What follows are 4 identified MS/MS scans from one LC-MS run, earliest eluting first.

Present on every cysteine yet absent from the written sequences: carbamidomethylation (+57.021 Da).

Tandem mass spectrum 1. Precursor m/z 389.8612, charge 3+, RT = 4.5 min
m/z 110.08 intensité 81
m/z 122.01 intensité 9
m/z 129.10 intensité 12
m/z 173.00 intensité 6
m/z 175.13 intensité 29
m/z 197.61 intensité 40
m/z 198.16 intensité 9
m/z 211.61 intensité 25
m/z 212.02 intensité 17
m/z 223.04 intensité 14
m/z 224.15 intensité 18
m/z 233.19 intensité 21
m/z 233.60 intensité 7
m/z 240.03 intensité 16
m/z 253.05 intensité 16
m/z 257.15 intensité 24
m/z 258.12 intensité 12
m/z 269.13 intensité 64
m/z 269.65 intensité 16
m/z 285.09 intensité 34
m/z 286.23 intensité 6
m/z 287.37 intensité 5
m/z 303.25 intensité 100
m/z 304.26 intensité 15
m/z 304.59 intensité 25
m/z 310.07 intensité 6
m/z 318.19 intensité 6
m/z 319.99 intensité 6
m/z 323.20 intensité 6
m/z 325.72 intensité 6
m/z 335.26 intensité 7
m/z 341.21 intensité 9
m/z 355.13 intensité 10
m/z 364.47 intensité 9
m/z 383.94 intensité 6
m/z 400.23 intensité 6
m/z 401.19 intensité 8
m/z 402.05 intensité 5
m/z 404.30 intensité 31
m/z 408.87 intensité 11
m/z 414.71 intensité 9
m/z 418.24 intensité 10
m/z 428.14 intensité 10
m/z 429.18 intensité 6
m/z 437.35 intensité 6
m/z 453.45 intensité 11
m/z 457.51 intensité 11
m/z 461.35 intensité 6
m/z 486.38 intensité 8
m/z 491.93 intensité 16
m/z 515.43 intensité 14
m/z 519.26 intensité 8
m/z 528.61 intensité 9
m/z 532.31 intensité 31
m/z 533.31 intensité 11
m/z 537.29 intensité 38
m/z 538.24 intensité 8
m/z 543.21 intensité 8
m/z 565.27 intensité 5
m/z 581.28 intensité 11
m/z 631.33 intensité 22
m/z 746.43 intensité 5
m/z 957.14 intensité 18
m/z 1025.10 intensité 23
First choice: HFHDVNDKR (confidence 0.99)
Source protein: Oxidoreductase FAD/NAD(P)-binding domain protein (Nmar_0267, A9A335)
Location: 140-148
Taxon: Nitrosopumilus maritimus
Order taken from the database: H1-F2
Annotation:
m/z 110.08 intensité 81 immonium H
m/z 122.01 intensité 9 unassigned
m/z 129.10 intensité 12 unassigned
m/z 173.00 intensité 6 unassigned
m/z 175.13 intensité 29 y1
m/z 197.61 intensité 40 unassigned
m/z 198.16 intensité 9 unassigned
m/z 211.61 intensité 25 b3++
m/z 212.02 intensité 17 unassigned
m/z 223.04 intensité 14 unassigned
m/z 224.15 intensité 18 unassigned
m/z 233.19 intensité 21 unassigned
m/z 233.60 intensité 7 unassigned
m/z 240.03 intensité 16 unassigned
m/z 253.05 intensité 16 unassigned
m/z 257.15 intensité 24 a2
m/z 258.12 intensité 12 unassigned
m/z 269.13 intensité 64 b4++
m/z 269.65 intensité 16 unassigned
m/z 285.09 intensité 34 b2
m/z 286.23 intensité 6 unassigned
m/z 287.37 intensité 5 unassigned
m/z 303.25 intensité 100 y2
m/z 304.26 intensité 15 unassigned
m/z 304.59 intensité 25 unassigned
m/z 310.07 intensité 6 unassigned
m/z 318.19 intensité 6 unassigned
m/z 319.99 intensité 6 unassigned
m/z 323.20 intensité 6 unassigned
m/z 325.72 intensité 6 unassigned
m/z 335.26 intensité 7 unassigned
m/z 341.21 intensité 9 unassigned
m/z 355.13 intensité 10 unassigned
m/z 364.47 intensité 9 unassigned
m/z 383.94 intensité 6 precursor-H2O+++
m/z 400.23 intensité 6 y3-H2O
m/z 401.19 intensité 8 y3-NH3
m/z 402.05 intensité 5 unassigned
m/z 404.30 intensité 31 unassigned
m/z 408.87 intensité 11 unassigned
m/z 414.71 intensité 9 unassigned
m/z 418.24 intensité 10 y3
m/z 428.14 intensité 10 unassigned
m/z 429.18 intensité 6 unassigned
m/z 437.35 intensité 6 unassigned
m/z 453.45 intensité 11 unassigned
m/z 457.51 intensité 11 unassigned
m/z 461.35 intensité 6 unassigned
m/z 486.38 intensité 8 unassigned
m/z 491.93 intensité 16 unassigned
m/z 515.43 intensité 14 unassigned
m/z 519.26 intensité 8 b4-H2O
m/z 528.61 intensité 9 unassigned
m/z 532.31 intensité 31 y4
m/z 533.31 intensité 11 y4 M+1
m/z 537.29 intensité 38 b4
m/z 538.24 intensité 8 b4 M+1
m/z 543.21 intensité 8 unassigned
m/z 565.27 intensité 5 unassigned
m/z 581.28 intensité 11 unassigned
m/z 631.33 intensité 22 y5
m/z 746.43 intensité 5 y6
m/z 957.14 intensité 18 unassigned
m/z 1025.10 intensité 23 unassigned

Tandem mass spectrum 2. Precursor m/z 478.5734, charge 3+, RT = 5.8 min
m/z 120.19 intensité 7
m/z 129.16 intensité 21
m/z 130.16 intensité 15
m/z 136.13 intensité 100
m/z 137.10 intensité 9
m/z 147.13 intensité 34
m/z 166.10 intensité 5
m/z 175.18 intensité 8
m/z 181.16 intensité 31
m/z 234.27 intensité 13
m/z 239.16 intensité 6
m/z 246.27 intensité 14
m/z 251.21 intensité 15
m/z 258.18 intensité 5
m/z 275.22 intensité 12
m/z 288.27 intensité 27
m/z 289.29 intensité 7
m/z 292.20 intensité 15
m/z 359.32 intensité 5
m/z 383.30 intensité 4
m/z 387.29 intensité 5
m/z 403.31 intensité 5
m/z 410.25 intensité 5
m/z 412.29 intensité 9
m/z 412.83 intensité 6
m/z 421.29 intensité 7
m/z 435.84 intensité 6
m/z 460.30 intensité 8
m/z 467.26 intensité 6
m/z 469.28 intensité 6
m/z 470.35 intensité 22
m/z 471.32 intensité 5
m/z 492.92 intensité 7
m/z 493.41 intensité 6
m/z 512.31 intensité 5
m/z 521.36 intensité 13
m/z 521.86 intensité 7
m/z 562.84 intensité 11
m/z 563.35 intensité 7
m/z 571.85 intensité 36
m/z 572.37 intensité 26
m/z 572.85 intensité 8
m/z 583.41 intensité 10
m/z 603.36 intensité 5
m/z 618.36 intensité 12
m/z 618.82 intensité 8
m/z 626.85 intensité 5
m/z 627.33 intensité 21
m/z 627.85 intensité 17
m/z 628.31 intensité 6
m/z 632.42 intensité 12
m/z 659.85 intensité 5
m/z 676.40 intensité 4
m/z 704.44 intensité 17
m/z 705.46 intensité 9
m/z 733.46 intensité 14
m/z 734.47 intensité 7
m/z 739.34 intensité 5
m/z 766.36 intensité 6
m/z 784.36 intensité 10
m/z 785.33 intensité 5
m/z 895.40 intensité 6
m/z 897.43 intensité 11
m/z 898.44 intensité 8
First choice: YQTGGGHTGSEIVK (confidence 0.99)
Source protein: UspA domain protein (Nmar_1768, A9A3W4)
Location: 83-96
Taxon: Nitrosopumilus maritimus
Order taken from the database: Y1-Q2, S10-E11
Annotation:
m/z 120.19 intensité 7 unassigned
m/z 129.16 intensité 21 y1-H2O
m/z 130.16 intensité 15 unassigned
m/z 136.13 intensité 100 immonium Y
m/z 137.10 intensité 9 unassigned
m/z 147.13 intensité 34 y1
m/z 166.10 intensité 5 unassigned
m/z 175.18 intensité 8 unassigned
m/z 181.16 intensité 31 unassigned
m/z 234.27 intensité 13 unassigned
m/z 239.16 intensité 6 unassigned
m/z 246.27 intensité 14 y2
m/z 251.21 intensité 15 unassigned
m/z 258.18 intensité 5 unassigned
m/z 275.22 intensité 12 b2-NH3
m/z 288.27 intensité 27 y5++
m/z 289.29 intensité 7 unassigned
m/z 292.20 intensité 15 b2
m/z 359.32 intensité 5 y3
m/z 383.30 intensité 4 unassigned
m/z 387.29 intensité 5 unassigned
m/z 403.31 intensité 5 unassigned
m/z 410.25 intensité 5 unassigned
m/z 412.29 intensité 9 unassigned
m/z 412.83 intensité 6 unassigned
m/z 421.29 intensité 7 unassigned
m/z 435.84 intensité 6 y8++
m/z 460.30 intensité 8 unassigned
m/z 467.26 intensité 6 unassigned
m/z 469.28 intensité 6 unassigned
m/z 470.35 intensité 22 y4-H2O
m/z 471.32 intensité 5 unassigned
m/z 492.92 intensité 7 y10++
m/z 493.41 intensité 6 unassigned
m/z 512.31 intensité 5 unassigned
m/z 521.36 intensité 13 y11++
m/z 521.86 intensité 7 unassigned
m/z 562.84 intensité 11 y12-H2O++
m/z 563.35 intensité 7 unassigned
m/z 571.85 intensité 36 y12++
m/z 572.37 intensité 26 unassigned
m/z 572.85 intensité 8 unassigned
m/z 583.41 intensité 10 unassigned
m/z 603.36 intensité 5 unassigned
m/z 618.36 intensité 12 unassigned
m/z 618.82 intensité 8 unassigned
m/z 626.85 intensité 5 unassigned
m/z 627.33 intensité 21 unassigned
m/z 627.85 intensité 17 unassigned
m/z 628.31 intensité 6 unassigned
m/z 632.42 intensité 12 y6
m/z 659.85 intensité 5 unassigned
m/z 676.40 intensité 4 unassigned
m/z 704.44 intensité 17 unassigned
m/z 705.46 intensité 9 unassigned
m/z 733.46 intensité 14 y7
m/z 734.47 intensité 7 y7 M+1
m/z 739.34 intensité 5 unassigned
m/z 766.36 intensité 6 unassigned
m/z 784.36 intensité 10 b8-H2O
m/z 785.33 intensité 5 unassigned
m/z 895.40 intensité 6 unassigned
m/z 897.43 intensité 11 unassigned
m/z 898.44 intensité 8 unassigned

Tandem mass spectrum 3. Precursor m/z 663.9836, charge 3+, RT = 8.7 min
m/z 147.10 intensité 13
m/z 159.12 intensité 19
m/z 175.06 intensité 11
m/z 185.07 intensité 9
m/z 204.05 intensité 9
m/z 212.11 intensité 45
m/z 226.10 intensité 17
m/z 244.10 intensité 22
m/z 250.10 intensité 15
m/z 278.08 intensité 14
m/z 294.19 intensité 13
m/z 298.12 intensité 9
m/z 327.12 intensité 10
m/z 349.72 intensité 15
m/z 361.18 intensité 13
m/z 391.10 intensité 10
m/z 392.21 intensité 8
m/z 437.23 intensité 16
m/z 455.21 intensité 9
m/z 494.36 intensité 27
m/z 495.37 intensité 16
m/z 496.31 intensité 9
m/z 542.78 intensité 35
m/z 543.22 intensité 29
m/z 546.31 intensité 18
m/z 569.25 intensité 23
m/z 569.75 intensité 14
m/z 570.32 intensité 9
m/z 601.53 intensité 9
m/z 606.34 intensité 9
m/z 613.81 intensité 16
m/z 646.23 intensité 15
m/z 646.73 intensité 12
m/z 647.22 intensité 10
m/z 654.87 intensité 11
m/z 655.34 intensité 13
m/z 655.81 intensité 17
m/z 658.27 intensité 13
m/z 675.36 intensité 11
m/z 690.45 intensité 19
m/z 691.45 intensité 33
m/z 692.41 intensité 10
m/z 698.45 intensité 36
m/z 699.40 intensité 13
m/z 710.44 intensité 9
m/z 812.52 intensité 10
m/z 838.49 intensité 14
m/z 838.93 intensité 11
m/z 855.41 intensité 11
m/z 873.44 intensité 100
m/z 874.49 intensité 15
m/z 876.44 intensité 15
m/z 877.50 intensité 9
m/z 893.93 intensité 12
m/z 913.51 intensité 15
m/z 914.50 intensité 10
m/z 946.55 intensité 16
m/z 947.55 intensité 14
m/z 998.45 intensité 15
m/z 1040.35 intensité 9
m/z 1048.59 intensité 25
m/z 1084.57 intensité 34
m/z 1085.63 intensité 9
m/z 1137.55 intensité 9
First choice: WQENKDFETNPNDKPK (confidence 0.90)
Source protein: Leucine--tRNA ligase (leuS, A9A564)
Location: 16-31
Taxon: Nitrosopumilus maritimus
Order taken from the database: W1-Q2, E3-E8, N12-K14
Annotation:
m/z 147.10 intensité 13 y1
m/z 159.12 intensité 19 immonium W
m/z 175.06 intensité 11 unassigned
m/z 185.07 intensité 9 unassigned
m/z 204.05 intensité 9 unassigned
m/z 212.11 intensité 45 unassigned
m/z 226.10 intensité 17 y2-H2O
m/z 244.10 intensité 22 y2
m/z 250.10 intensité 15 unassigned
m/z 278.08 intensité 14 unassigned
m/z 294.19 intensité 13 unassigned
m/z 298.12 intensité 9 b2-NH3
m/z 327.12 intensité 10 unassigned
m/z 349.72 intensité 15 y6++
m/z 361.18 intensité 13 unassigned
m/z 391.10 intensité 10 unassigned
m/z 392.21 intensité 8 unassigned
m/z 437.23 intensité 16 unassigned
m/z 455.21 intensité 9 unassigned
m/z 494.36 intensité 27 unassigned
m/z 495.37 intensité 16 unassigned
m/z 496.31 intensité 9 unassigned
m/z 542.78 intensité 35 unassigned
m/z 543.22 intensité 29 unassigned
m/z 546.31 intensité 18 unassigned
m/z 569.25 intensité 23 unassigned
m/z 569.75 intensité 14 unassigned
m/z 570.32 intensité 9 unassigned
m/z 601.53 intensité 9 y5
m/z 606.34 intensité 9 unassigned
m/z 613.81 intensité 16 unassigned
m/z 646.23 intensité 15 unassigned
m/z 646.73 intensité 12 b10++
m/z 647.22 intensité 10 unassigned
m/z 654.87 intensité 11 unassigned
m/z 655.34 intensité 13 unassigned
m/z 655.81 intensité 17 unassigned
m/z 658.27 intensité 13 unassigned
m/z 675.36 intensité 11 unassigned
m/z 690.45 intensité 19 unassigned
m/z 691.45 intensité 33 unassigned
m/z 692.41 intensité 10 unassigned
m/z 698.45 intensité 36 y6
m/z 699.40 intensité 13 y6 M+1
m/z 710.44 intensité 9 unassigned
m/z 812.52 intensité 10 y7
m/z 838.49 intensité 14 y14++
m/z 838.93 intensité 11 unassigned
m/z 855.41 intensité 11 unassigned
m/z 873.44 intensité 100 b14++
m/z 874.49 intensité 15 unassigned
m/z 876.44 intensité 15 unassigned
m/z 877.50 intensité 9 unassigned
m/z 893.93 intensité 12 unassigned
m/z 913.51 intensité 15 y8
m/z 914.50 intensité 10 y8 M+1
m/z 946.55 intensité 16 unassigned
m/z 947.55 intensité 14 unassigned
m/z 998.45 intensité 15 unassigned
m/z 1040.35 intensité 9 unassigned
m/z 1048.59 intensité 25 unassigned
m/z 1084.57 intensité 34 unassigned
m/z 1085.63 intensité 9 unassigned
m/z 1137.55 intensité 9 unassigned

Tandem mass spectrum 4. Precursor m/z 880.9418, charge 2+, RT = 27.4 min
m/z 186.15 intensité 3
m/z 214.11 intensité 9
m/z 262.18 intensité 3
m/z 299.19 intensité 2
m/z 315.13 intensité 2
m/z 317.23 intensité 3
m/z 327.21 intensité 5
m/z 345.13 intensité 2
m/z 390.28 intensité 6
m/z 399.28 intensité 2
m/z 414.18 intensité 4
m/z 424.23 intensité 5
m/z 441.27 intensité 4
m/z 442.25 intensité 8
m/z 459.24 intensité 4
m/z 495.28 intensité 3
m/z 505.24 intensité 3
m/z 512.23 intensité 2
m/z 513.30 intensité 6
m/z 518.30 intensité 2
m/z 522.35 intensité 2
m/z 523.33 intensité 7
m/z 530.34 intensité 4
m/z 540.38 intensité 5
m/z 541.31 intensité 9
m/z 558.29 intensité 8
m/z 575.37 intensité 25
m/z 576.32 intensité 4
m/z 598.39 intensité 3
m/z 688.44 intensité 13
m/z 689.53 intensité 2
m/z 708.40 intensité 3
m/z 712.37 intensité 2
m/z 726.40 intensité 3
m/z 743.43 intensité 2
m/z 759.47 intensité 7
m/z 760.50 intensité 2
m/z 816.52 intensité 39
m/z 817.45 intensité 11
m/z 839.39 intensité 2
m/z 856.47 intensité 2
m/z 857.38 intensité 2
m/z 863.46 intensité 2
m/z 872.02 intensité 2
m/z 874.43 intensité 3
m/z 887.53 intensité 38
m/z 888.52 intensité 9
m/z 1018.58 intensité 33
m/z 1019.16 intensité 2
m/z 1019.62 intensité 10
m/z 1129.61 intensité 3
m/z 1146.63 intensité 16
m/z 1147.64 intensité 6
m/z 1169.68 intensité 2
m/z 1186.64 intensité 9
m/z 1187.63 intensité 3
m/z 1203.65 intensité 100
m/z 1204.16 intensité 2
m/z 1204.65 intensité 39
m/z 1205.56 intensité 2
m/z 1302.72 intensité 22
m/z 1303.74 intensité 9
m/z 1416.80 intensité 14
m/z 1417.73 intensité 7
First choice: GSSLNVGQMAGALGQQSR (confidence 0.99)
Source protein: Multifunctional fusion protein (rpo1C, A9A460)
Location: 732-749
Taxon: Nitrosopumilus maritimus
Order taken from the database: G1-L4, S17-R18
Annotation:
m/z 186.15 intensité 3 unassigned
m/z 214.11 intensité 9 b3-H2O
m/z 262.18 intensité 3 y2
m/z 299.19 intensité 2 unassigned
m/z 315.13 intensité 2 unassigned
m/z 317.23 intensité 3 a4
m/z 327.21 intensité 5 b4-H2O
m/z 345.13 intensité 2 b4
m/z 390.28 intensité 6 y3
m/z 399.28 intensité 2 unassigned
m/z 414.18 intensité 4 unassigned
m/z 424.23 intensité 5 unassigned
m/z 441.27 intensité 4 b5-H2O
m/z 442.25 intensité 8 b5-NH3
m/z 459.24 intensité 4 b5
m/z 495.28 intensité 3 unassigned
m/z 505.24 intensité 3 unassigned
m/z 512.23 intensité 2 unassigned
m/z 513.30 intensité 6 unassigned
m/z 518.30 intensité 2 y4
m/z 522.35 intensité 2 unassigned
m/z 523.33 intensité 7 unassigned
m/z 530.34 intensité 4 a6
m/z 540.38 intensité 5 b6-H2O
m/z 541.31 intensité 9 b6-NH3
m/z 558.29 intensité 8 b6 or y5-NH3
m/z 575.37 intensité 25 y5
m/z 576.32 intensité 4 y5 M+1
m/z 598.39 intensité 3 b7-NH3
m/z 688.44 intensité 13 y6
m/z 689.53 intensité 2 y6 M+1
m/z 708.40 intensité 3 unassigned
m/z 712.37 intensité 2 unassigned
m/z 726.40 intensité 3 b8-NH3
m/z 743.43 intensité 2 b8
m/z 759.47 intensité 7 y7
m/z 760.50 intensité 2 y7 M+1
m/z 816.52 intensité 39 y8
m/z 817.45 intensité 11 y8 M+1
m/z 839.39 intensité 2 unassigned
m/z 856.47 intensité 2 b9-H2O
m/z 857.38 intensité 2 b9-NH3
m/z 863.46 intensité 2 unassigned
m/z 872.02 intensité 2 precursor-H2O++
m/z 874.43 intensité 3 b9
m/z 887.53 intensité 38 y9
m/z 888.52 intensité 9 y9 M+1
m/z 1018.58 intensité 33 y10
m/z 1019.16 intensité 2 unassigned
m/z 1019.62 intensité 10 unassigned
m/z 1129.61 intensité 3 y11-NH3
m/z 1146.63 intensité 16 y11
m/z 1147.64 intensité 6 y11 M+1
m/z 1169.68 intensité 2 b13-NH3
m/z 1186.64 intensité 9 b13
m/z 1187.63 intensité 3 b13 M+1
m/z 1203.65 intensité 100 y12
m/z 1204.16 intensité 2 unassigned
m/z 1204.65 intensité 39 unassigned
m/z 1205.56 intensité 2 unassigned
m/z 1302.72 intensité 22 y13
m/z 1303.74 intensité 9 y13 M+1
m/z 1416.80 intensité 14 y14
m/z 1417.73 intensité 7 y14 M+1

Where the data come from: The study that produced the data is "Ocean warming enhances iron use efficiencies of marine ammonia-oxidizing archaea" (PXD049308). The specimen is from Nitrosopumilus maritimus SCM1. The study asks how growth temperature and iron availability interact to shape iron requirements and iron use efficiency in the marine ammonia-oxidizing archaeon Nitrosopumilus maritimus SCM1. Cultures were grown at 23, 27 and 32 °C under low-iron (250 nM) and high-iron (1.25 µM) conditions, and whole-cell proteomes were compared. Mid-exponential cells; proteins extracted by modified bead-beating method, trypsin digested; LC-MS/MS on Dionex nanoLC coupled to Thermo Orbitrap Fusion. Digestion of the proteins employed trypsin. The instrument was Orbitrap Fusion. MS2 resolution: low (0.5 m/z tolerance).